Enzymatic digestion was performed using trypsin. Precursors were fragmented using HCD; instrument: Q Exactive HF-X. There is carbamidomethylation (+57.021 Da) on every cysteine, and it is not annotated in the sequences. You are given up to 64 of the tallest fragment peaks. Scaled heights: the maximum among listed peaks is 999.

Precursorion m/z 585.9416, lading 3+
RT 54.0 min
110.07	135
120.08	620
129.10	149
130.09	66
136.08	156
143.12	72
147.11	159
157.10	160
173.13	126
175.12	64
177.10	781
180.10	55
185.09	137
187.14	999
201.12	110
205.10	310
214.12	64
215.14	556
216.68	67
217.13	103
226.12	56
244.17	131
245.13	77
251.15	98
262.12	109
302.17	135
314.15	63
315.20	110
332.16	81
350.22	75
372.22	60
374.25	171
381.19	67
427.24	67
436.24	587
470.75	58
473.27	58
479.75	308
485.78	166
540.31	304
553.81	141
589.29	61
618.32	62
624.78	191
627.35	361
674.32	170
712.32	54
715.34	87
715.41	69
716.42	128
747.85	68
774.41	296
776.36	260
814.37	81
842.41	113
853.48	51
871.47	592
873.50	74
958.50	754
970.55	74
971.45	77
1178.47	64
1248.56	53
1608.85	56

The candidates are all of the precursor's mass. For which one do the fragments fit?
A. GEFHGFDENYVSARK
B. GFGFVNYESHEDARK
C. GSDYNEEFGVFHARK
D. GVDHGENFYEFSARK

GFGFVNYESHEDARK, option B. How many b and y ions match? 2 for A, 12 for B, 2 for C and 5 for D.

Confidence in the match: 99%
Fragment annotation:
147.11 y1
374.25 y3
618.32 y5
842.41 y7
971.45 y8
1248.56 y10
624.78 y10²⁺
674.32 y11²⁺
747.85 y12²⁺
776.36 y13²⁺
205.10 b2
262.12 b3
129.10 y1-H2O
130.09 y1-NH3
177.10 a2
110.07 imm H
120.08 imm F
136.08 imm Y